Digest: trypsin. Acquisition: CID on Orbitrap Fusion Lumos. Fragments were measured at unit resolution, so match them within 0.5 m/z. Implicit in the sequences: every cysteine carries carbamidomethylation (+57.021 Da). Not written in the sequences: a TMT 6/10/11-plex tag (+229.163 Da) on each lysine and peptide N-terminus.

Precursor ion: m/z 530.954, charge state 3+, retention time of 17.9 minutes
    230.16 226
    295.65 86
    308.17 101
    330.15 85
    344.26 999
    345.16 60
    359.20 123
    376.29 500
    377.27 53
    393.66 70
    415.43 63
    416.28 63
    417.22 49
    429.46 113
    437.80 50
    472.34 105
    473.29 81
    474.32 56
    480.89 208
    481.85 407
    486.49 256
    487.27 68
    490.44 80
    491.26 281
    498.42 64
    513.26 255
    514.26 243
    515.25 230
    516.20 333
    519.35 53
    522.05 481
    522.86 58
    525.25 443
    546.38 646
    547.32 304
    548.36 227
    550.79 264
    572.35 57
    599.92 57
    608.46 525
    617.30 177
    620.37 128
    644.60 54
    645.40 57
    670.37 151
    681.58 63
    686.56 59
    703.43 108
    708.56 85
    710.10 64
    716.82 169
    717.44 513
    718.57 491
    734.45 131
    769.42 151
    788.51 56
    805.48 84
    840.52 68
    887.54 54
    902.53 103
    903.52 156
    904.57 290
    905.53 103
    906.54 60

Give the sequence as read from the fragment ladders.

Taking the precursor at m/z 530.954 with its charge of 3+, we get a neutral mass of 1589.840 Da.

The y ladder begins at 19.018 (water plus a proton) and is read from the C-terminus:
y1 376.29: +357.27 = K(+229.16)
y2 491.26: +114.97 = D
y3 620.37: +129.11 = E
y4 734.45: +114.08 = N
y5 805.48: +71.03 = A
y6 904.57: +99.09 = V
Step from the last y ion to MH+: 686.28 = a gap that this step does not resolve

Here is the b series, read from the N-terminus and starting from a proton (1.007):
b1 359.20: +358.19 = E with the terminal +229.16
b3 572.35: +213.15 = a gap that could be G + R, or N + V

Given the precursor mass, the b ion at 572.35 and the y ion at 904.57 break bonds that are 114.93 apart: D

Sequence with mass gaps: E[213.15]DVANEDK.

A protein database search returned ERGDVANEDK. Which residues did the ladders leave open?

213.15 Da is RG, whose residues add up to 213.123.
Its calculated mass is 1589.841 Da, and the precursor gives 1589.840.

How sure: 99%
Assignments:
376.29  y1
491.26  y2
620.37  y3
734.45  y4
805.48  y5
904.57  y6
617.30  y9²⁺
359.20  b1
572.35  b3
344.26  b4²⁺
393.66  b5²⁺
429.46  b6²⁺
486.49  b7²⁺
550.79  b8²⁺
608.46  b9²⁺
670.37  b4-NH3
525.25  p-H2O³⁺
377.27  y1 M+1
905.53  y6 M+1